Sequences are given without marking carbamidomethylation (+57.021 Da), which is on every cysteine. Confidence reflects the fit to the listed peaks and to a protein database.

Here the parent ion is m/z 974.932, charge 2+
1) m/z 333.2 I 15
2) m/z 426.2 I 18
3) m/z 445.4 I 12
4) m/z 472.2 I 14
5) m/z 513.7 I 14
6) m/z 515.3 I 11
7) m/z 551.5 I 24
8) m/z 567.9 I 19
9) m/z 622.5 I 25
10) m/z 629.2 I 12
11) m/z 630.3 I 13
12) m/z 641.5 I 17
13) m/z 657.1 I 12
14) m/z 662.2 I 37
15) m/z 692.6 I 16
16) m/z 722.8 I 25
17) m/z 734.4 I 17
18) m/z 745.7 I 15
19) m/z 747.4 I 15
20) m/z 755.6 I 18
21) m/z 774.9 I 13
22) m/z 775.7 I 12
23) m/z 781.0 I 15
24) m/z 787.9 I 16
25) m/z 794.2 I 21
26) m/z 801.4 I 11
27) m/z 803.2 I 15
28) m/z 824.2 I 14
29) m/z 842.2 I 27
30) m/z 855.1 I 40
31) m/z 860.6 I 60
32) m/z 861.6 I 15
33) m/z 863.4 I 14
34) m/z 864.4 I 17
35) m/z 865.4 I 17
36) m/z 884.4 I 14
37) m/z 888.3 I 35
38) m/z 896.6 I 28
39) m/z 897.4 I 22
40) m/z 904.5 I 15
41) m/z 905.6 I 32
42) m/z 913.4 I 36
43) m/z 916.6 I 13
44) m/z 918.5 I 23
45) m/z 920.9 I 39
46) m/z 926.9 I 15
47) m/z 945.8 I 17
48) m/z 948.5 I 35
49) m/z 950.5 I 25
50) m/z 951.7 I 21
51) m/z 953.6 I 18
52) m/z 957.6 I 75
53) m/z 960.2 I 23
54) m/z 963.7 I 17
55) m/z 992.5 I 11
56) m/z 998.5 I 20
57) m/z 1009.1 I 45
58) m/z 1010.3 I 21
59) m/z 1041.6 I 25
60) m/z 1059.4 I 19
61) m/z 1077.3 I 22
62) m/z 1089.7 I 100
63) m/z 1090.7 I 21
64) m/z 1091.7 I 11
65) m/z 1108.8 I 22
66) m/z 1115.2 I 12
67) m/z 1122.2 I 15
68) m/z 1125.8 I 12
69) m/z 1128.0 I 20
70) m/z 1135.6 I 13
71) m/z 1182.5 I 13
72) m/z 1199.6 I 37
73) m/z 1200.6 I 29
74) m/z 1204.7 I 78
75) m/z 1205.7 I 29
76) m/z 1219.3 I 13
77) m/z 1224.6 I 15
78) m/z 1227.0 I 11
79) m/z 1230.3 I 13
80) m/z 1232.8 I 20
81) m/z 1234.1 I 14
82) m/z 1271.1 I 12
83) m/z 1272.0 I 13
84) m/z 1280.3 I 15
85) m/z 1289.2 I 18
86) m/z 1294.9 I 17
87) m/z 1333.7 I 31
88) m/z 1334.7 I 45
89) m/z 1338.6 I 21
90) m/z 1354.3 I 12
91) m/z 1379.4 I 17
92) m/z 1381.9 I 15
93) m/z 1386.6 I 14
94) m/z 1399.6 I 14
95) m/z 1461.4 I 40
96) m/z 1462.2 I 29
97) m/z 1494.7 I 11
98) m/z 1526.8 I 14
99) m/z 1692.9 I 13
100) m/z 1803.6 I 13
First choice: ADSDVQEDPELQAW[Dioxidation]WK
Confidence: fair
Alternative assignments: ADSDVQEDPELQAWW[Dioxidation]K, speculative
Localization is not certain.
Neutral mass: 1947.849 Da
Fragment matches, taking the likeliest candidate:
* 333.2 = y2+
* 551.5 = y3+
* 622.5 = y4+
* 863.4 = y6+
* 992.5 = y7+
* 1089.7 = y8+
* 1204.7 = y9+
* 1333.7 = y10+
* 781.0 = y12++
* 860.6 = b8+
* 957.6 = b9+
* 1199.6 = b11+
* 1182.5 = b11-NH3+
* 861.6 = b8+ iso1
* 1090.7 = y8+ iso1
* 1200.6 = b11+ iso1
* 1205.7 = y9+ iso1

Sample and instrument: The sample was taken from Ceratopteris richardii. Protease for the digest: trypsin. Recorded on Orbitrap Fusion. Fragment tolerance: 0.5 m/z.